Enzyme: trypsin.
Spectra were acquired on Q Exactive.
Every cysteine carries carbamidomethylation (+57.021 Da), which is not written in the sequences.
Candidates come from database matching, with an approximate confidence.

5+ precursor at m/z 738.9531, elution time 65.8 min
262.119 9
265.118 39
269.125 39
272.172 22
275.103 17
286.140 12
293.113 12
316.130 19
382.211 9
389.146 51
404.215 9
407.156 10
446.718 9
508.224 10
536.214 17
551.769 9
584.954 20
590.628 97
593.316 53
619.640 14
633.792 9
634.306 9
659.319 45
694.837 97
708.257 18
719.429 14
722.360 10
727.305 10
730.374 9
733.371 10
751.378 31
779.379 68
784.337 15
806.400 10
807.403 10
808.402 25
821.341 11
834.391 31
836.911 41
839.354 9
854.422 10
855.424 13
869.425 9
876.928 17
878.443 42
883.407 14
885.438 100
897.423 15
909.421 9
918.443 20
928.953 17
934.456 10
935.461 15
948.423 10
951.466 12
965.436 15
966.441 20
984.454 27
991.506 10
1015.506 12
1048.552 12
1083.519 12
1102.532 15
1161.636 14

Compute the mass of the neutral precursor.
Multiplying (m/z − 1.00728) by 5 gives a neutral mass of 3689.729 Da.

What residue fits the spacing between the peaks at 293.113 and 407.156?
Observed difference: 114.043. Matching residue: asparagine (N). Residue mass: 114.043.

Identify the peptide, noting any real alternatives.
EYNFDGLVGPTHNYGGLSPGNLASQSHVGEPSHPR, 99%

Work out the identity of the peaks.
272.172  y2 +PR
593.316  y5 +PSH
722.360  y6 +E
779.379  y7 +G
878.443  y8 +V
1015.506  y9 +H
1102.532  y10 +S
551.769  y10++
659.319  y12++ +SQ
694.837  y13++ +A
751.378  y14++ +L
808.402  y15++ +N
836.911  y16++ +G
885.438  y17++ +P
590.628  y17+++
928.953  y18++ +S
619.640  y18+++
918.443  y27+++
951.466  y28+++ +V
293.113  b2 +EY
407.156  b3 +N
839.354  b7
876.928  y17-NH3++
275.103  b2-H2O
389.146  b3-H2O
536.214  b4-H2O
708.257  b6-H2O
821.341  b7-H2O
265.118  a2
262.119  NF internal
269.125  PGN internal
286.140  DGL internal
382.211  PGNL internal